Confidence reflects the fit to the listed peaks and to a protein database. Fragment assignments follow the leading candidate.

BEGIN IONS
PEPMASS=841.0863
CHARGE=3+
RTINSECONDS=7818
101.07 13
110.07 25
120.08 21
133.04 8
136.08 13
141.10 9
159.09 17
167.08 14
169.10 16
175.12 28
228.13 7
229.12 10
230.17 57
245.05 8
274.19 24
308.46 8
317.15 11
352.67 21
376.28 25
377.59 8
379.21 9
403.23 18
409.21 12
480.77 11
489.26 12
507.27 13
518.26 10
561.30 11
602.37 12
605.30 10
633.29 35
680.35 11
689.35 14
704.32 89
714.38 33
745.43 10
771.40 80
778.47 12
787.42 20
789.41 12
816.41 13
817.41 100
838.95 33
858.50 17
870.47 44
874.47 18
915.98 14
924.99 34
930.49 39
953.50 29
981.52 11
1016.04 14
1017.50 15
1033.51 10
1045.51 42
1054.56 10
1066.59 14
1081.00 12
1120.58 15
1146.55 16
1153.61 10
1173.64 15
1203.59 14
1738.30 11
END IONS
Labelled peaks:
b6	817.41
b5	704.32
y7	771.40
tag ion	230.17
y8	870.47
b8	1045.51
b7	930.49
b4	633.29
y6	714.38
y9-CH4SO	953.50
y1	175.12
y2	274.19
y3	403.23
y9	1017.50
y10-CH4SO	1066.59
b10	1203.59
a6	789.41
y20-NH3++	1081.00
y4	518.26
int. LD	229.12
immonium C(cam)	133.04
Assignment: [TMT6plex]-GGC[Carbamidomethyl]EAILDTGTSLM[Oxidation]VGPVDEVR (prob. 0.99)
Formula: C102[13C]4H178N27[15N]O38S2
Calculated monoisotopic mass: 2520.2403 Da
Error: -1.3 ppm
Bonds covered: 14 of 21
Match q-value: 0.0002
Precursor neutral mass: 2520.237 Da
Order not fixed by the main ion series: G1-E4, T9-G10, T11-L13, P17-V18

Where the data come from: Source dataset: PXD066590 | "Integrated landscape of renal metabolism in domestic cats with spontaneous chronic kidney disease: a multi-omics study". The biological source of the sample is Felis catus. Enzymatic digestion was performed using trypsin. Measured on Orbitrap Fusion Lumos.